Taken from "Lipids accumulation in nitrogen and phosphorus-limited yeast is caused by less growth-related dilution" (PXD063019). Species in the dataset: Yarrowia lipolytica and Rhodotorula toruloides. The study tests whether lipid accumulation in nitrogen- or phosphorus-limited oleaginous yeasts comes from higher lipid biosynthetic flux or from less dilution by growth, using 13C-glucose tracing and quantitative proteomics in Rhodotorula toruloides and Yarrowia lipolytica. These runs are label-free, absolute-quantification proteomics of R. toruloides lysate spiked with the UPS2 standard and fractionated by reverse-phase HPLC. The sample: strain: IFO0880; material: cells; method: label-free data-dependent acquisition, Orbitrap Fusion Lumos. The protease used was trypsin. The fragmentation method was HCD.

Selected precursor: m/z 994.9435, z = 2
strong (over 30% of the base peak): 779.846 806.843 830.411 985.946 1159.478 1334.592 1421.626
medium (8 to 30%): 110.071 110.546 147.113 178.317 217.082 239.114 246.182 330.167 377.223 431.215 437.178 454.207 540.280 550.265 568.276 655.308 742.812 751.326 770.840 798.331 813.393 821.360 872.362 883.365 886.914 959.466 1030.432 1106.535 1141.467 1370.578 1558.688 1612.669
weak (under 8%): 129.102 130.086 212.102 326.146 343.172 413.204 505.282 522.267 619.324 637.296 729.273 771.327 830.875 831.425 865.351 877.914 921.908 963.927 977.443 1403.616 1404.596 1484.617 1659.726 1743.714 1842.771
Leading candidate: SELTHSC(nem)FEPNNQMVK, confident
Elemental formula: C84H129N23O29S2
Share of listed intensity explained: 83%
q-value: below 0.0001
Precursor neutral mass: 1987.872 Da
Cleavage: one end was not made by the enzyme
Stretches of unproven order: S1-E2, P10-N11
What each peak is: 1159.478 (b9); 1421.626 (y11); 985.946 (precursor-H2O^2+); 779.846 (y12^2+); 1334.592 (y10); 806.843 (b13^2+); 1558.688 (y12); 568.276 (b5); 655.308 (b6); 886.914 (y14^2+); 217.082 (b2); 246.182 (y2); 110.071 (immonium H); 1106.535 (y9); 1030.432 (b8); 377.223 (y3); 147.113 (y1); 540.280 (a5); 550.265 (b5-H2O); 959.466 (y8); 454.207 (internal PNNQ); 872.362 (b14^2+); 742.812 (b12^2+); 770.840 (y12-H2O^2+); 1370.578 (b11); 1612.669 (b13); 330.167 (b3); 431.215 (b4); 883.365 (b7); 798.331 (b13-NH3^2+); 821.360 (y13-H2O^2+); 239.114 (internal TH); 813.393 (y7-NH3); 1141.467 (b9-H2O); 326.146 (internal THS); 619.324 (y5); 505.282 (y4); 1484.617 (b12); 1743.714 (b14); 637.296 (b6-H2O); 130.086 (y1-NH3); 877.914 (y14-H2O^2+); 129.102 (y1-H2O); 212.102 (internal PN); 1659.726 (y13); 865.351 (b7-H2O); 1404.596 (y11-NH3); 771.327 (y12-NH3^2+); 413.204 (b4-H2O); 1842.771 (b15); 1403.616 (y11-H2O)